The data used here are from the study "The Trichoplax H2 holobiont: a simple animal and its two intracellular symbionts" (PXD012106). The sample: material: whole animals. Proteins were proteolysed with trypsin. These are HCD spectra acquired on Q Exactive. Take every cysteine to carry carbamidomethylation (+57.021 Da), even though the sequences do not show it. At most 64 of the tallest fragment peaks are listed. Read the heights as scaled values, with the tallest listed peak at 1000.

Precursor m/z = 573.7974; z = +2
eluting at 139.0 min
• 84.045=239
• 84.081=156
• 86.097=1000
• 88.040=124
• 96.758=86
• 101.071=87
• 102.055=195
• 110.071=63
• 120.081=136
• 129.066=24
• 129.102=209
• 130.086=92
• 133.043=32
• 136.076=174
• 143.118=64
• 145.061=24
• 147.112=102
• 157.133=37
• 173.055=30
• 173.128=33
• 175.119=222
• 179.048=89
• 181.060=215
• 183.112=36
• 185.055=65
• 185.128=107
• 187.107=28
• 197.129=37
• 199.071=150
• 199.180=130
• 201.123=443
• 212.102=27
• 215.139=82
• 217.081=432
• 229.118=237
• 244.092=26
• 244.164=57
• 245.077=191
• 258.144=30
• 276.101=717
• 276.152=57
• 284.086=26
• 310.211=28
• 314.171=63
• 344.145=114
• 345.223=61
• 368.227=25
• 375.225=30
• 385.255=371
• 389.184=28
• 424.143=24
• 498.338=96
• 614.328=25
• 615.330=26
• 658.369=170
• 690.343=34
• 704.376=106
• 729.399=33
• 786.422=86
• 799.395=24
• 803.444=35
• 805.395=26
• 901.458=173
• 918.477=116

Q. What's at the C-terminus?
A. Lysine, symbol K.

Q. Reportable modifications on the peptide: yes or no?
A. No, there is none to report.

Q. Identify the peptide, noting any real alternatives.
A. VEDVSELVEK
Confidence in the match: confident

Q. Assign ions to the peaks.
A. 147.112 y1 | 276.152 y2 | 375.225 y3 | 704.376 y6 | 803.444 y7 | 918.477 y8 | 229.118 b2 | 344.145 b3 | 129.102 y1-18 | 130.086 y1-17 | 258.144 y2-18 | 786.422 y7-17 | 901.458 y8-17 | 201.123 a2 | 84.045 immonium E-18 | 84.081 immonium K-17 | 86.097 immonium L/I | 88.040 immonium D | 102.055 immonium E

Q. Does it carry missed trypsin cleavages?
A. It has none.

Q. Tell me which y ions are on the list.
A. y1, y2, y3, y6, y7 and y8.

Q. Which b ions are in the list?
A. b2 and b3.

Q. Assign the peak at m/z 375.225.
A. The ion observed at m/z 375.225 is y3. It represents the last 3 residues (VEK), charge 1+.